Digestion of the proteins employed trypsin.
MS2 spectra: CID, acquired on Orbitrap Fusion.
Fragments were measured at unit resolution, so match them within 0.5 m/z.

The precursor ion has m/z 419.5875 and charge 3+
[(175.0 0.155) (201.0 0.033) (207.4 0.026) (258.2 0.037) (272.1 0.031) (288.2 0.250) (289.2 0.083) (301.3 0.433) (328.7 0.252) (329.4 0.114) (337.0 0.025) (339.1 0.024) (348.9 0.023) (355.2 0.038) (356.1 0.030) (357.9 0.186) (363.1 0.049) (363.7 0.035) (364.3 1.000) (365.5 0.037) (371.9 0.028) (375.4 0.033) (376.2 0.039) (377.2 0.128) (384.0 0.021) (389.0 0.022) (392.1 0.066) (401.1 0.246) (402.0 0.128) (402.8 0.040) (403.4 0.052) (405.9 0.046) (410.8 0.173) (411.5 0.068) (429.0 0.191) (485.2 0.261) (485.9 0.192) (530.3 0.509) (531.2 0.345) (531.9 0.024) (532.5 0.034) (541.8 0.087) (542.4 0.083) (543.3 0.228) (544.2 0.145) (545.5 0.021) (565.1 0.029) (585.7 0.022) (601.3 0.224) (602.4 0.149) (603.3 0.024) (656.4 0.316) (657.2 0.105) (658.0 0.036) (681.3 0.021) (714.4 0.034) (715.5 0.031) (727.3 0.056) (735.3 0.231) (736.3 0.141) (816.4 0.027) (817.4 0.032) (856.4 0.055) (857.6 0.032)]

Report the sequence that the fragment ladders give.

The uncharged mass of the precursor at m/z 419.5875 (3+) is 1255.741 Da.

y-ion series, C-terminus onward, starting at 19.018 (water plus a proton):
y1 175.0: +156.0 = R
y2 288.2: +113.2 = L/I
y3 401.1: +112.9 = L/I
y4 530.3: +129.2 = E
y5 601.3: +71.0 = A
y6 714.4: +113.1 = L/I
How far from the last y ion to MH+? 542.3 = unidentified residues

The b series is read from the N-terminus and starts from a proton (1.007):
b? 543.3: +542.3 = unidentified residues
b? 656.4: +113.1 = L/I
b? 727.3: +70.9 = A
b? 856.4: +129.1 = E
From the last b ion up to MH+ less water: 382.3 = unidentified residues

These singly charged ions give only part of the sequence: [542.3]LAELLR. L is written for L/I.

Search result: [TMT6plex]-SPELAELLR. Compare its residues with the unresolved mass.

- [TMT6plex]-SPE: calculated 542.290, observed 542.3
Peptide mass: 1255.734 Da (calculated).

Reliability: 0.99
Interpreted peaks:
y1: 175.0
y2: 288.2
y5++: 301.3
b4++: 328.7
y6++: 357.9
b5++: 364.3
y3: 401.1
b6++: 429.0
b7++: 485.2
y4: 530.3
b8++: 541.8
b3: 543.3
y5: 601.3
b4: 656.4
b4 iso1: 657.2
y6: 714.4
b5: 727.3
b6: 856.4